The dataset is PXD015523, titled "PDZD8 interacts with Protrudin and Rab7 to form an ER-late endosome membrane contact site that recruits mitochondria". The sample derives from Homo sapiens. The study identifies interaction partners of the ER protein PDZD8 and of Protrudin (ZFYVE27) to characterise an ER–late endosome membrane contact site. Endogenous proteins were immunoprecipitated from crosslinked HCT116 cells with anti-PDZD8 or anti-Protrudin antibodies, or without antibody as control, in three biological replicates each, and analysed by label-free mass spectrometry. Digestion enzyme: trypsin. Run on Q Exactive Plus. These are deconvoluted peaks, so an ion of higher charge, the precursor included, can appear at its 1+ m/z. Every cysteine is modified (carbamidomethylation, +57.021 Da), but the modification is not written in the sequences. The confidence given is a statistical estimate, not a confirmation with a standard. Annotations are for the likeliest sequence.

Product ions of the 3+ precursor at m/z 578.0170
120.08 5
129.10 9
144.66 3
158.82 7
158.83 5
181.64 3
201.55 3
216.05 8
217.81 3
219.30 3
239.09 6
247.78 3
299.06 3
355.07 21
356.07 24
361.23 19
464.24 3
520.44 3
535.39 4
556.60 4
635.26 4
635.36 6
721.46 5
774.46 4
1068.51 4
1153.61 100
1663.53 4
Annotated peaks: y1-H2O at 129.10, y7 2+ at 361.23, y7 at 721.46, y14 2+ at 774.46
Proposed sequence: IANILKDKDPPIPVAK
Certainty: 60%
Lower-ranked matches: something unlisted 40%
Measured neutral mass: 1731.029 Da